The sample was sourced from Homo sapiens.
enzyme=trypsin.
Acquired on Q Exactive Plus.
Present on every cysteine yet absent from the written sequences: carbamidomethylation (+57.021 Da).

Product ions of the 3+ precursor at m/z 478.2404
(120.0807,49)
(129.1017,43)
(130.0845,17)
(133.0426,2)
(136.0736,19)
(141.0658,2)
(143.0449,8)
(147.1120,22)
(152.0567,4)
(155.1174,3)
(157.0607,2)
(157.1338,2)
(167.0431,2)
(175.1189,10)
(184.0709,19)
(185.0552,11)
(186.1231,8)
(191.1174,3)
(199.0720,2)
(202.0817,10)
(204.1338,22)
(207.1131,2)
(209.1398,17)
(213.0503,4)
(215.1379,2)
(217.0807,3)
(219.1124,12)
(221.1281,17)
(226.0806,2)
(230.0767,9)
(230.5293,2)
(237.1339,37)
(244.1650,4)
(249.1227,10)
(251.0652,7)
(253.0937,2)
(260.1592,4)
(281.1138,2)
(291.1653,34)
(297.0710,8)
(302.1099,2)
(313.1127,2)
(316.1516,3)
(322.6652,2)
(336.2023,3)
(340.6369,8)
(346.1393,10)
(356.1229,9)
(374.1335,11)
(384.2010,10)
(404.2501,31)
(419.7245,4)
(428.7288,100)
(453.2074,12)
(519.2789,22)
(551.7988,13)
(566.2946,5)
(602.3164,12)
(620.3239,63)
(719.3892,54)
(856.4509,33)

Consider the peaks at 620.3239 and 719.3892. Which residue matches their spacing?
The separation is 99.0653, consistent with valine (V) at residue mass 99.0684.

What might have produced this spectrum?
NDTFVHVTDLSGK
How sure: confident, 99%

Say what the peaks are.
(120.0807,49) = F immonium
(129.1017,43) = y1-H2O
(130.0845,17) = y1-NH3
(133.0426,2) = n/a
(136.0736,19) = n/a
(141.0658,2) = n/a
(143.0449,8) = n/a
(147.1120,22) = y1
(152.0567,4) = n/a
(155.1174,3) = n/a
(157.0607,2) = n/a
(157.1338,2) = n/a
(167.0431,2) = n/a
(175.1189,10) = n/a
(184.0709,19) = n/a
(185.0552,11) = n/a
(186.1231,8) = y2-H2O
(191.1174,3) = n/a
(199.0720,2) = internal-DT-H2O
(202.0817,10) = a2
(204.1338,22) = y2
(207.1131,2) = n/a
(209.1398,17) = internal-VH-CO
(213.0503,4) = b2-NH3
(215.1379,2) = n/a
(217.0807,3) = internal-DT
(219.1124,12) = n/a
(221.1281,17) = internal-TF-CO
(226.0806,2) = n/a
(230.0767,9) = b2
(230.5293,2) = n/a
(237.1339,37) = internal-VH
(244.1650,4) = n/a
(249.1227,10) = internal-TF
(251.0652,7) = n/a
(253.0937,2) = n/a
(260.1592,4) = n/a
(281.1138,2) = n/a
(291.1653,34) = y3
(297.0710,8) = n/a
(302.1099,2) = n/a
(313.1127,2) = b3-H2O
(316.1516,3) = internal-VTD
(322.6652,2) = n/a
(336.2023,3) = internal-VHV
(340.6369,8) = n/a
(346.1393,10) = n/a
(356.1229,9) = n/a
(374.1335,11) = n/a
(384.2010,10) = internal-FVH
(404.2501,31) = y4
(419.7245,4) = y8-H2O²⁺
(428.7288,100) = y8²⁺
(453.2074,12) = internal-HVTD
(519.2789,22) = y5
(551.7988,13) = y10²⁺
(566.2946,5) = n/a
(602.3164,12) = y11²⁺
(620.3239,63) = y6
(719.3892,54) = y7
(856.4509,33) = y8

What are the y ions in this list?
y1, y2, y3, y4, y5, y6, y7, y8, y10 and y11.